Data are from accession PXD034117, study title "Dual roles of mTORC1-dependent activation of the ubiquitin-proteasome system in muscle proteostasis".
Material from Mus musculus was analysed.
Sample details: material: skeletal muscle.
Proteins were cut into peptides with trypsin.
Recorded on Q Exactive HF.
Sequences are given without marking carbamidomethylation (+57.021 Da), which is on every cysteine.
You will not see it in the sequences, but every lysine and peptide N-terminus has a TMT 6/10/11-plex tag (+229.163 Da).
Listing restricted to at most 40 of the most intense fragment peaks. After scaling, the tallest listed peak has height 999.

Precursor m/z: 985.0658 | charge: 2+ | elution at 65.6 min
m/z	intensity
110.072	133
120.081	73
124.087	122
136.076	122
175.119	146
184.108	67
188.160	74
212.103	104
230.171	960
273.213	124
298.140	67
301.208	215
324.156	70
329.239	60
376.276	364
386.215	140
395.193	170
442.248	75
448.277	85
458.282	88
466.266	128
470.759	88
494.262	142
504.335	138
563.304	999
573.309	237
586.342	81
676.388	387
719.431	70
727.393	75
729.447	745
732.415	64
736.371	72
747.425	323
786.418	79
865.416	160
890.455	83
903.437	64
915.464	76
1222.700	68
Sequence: AFDLAPPEAVPQQK
How sure: almost certain
Could also be: none
Calculated mass: 1968.1086 Da
Mass error: +4.3 ppm
Share of listed intensity explained: 68%
Bond coverage: 8 of 13
Protein match: Phosphopentomutase (Pgm2, Q7TSV4)
Precursor neutral mass: 1968.117 Da
Order taken from the database: P6-V10, P11-Q12
Annotation:
imm F	120.081
intact tag	230.171
a1	273.213
internal-PEA	298.140
b1	301.208
internal-PPE	324.156
y1	376.276
internal-APPE	395.193
b2	448.277
internal-PPEAV	494.262
y2	504.335
b3	563.304
b4	676.388
a5	719.431
y4	729.447
b5	747.425
y9	1222.700